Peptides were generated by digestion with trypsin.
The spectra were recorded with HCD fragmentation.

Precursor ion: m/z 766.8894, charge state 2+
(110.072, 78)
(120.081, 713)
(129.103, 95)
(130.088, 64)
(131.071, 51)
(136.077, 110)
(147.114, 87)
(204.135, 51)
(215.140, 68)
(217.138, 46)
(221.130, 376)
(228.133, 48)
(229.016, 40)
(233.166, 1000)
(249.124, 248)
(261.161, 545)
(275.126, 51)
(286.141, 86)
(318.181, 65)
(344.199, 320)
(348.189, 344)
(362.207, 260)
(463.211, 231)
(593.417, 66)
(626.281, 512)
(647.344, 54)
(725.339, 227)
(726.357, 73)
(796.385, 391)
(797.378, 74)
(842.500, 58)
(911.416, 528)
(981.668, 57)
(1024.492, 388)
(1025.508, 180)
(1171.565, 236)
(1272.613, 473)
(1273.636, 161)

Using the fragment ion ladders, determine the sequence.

The precursor, m/z 766.8894 with charge state 2+, has neutral mass 1531.764 Da.

Start at 19.018 (water plus a proton) and follow the y series from the C-terminus:
y1 147.114: +128.096 = K
y2 204.135: +57.021 = G
y4 348.189: +144.054 = a gap (could be G + S, in either order)
y5 463.211: +115.022 = D
y6 626.281: +163.070 = Y
y7 725.339: +99.058 = V
y8 796.385: +71.046 = A
y9 911.416: +115.031 = D
y10 1024.492: +113.076 = L/I
y11 1171.565: +147.073 = F
Last y -> MH+ (whole peptide): 361.21 = a gap of unknown composition

b series, reading in from the N-terminus, initial value a proton (1.007):
b2 261.161: +260.154 = a gap (could be F + L/I, in either order)
b3 362.207: +101.046 = T
b? 1272.613: +910.406 = a gap of unknown composition
Subtract the last b ion from the whole peptide (MH+, less water): 242.15 = a gap (could be K + N, in either order)

b 1272.613 plus y 348.189 differs from the neutral mass plus two protons by 87.02 = S
b 1272.613 plus y 204.135 differs from the neutral mass plus two protons by 57.03 = G

Combined: (260.154 Da)TFLDAVYDSGGK. These steps give only the mass of each gap. Read L as L or I.

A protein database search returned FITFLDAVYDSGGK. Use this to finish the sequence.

260.154: FI, 260.152 by calculation
Total: 1531.756 Da calculated, 1531.764 Da from the precursor.

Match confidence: secure, 99%
Assignments:
  120.081 Imm-F
  129.103 y1-H2O+
  130.088 y1-NH3+
  136.077 Imm-Y
  147.114 y1+
  204.135 y2+
  215.140 IT internal
  221.130 TF-CO internal
  233.166 a2+
  249.124 TF internal
  261.161 b2+
  286.141 DAV internal
  344.199 b3-H2O+
  348.189 y4+
  362.207 b3+
  463.211 y5+
  626.281 y6+
  725.339 y7+
  796.385 y8+
  911.416 y9+
  1024.492 y10+
  1171.565 y11+
  1272.613 b11+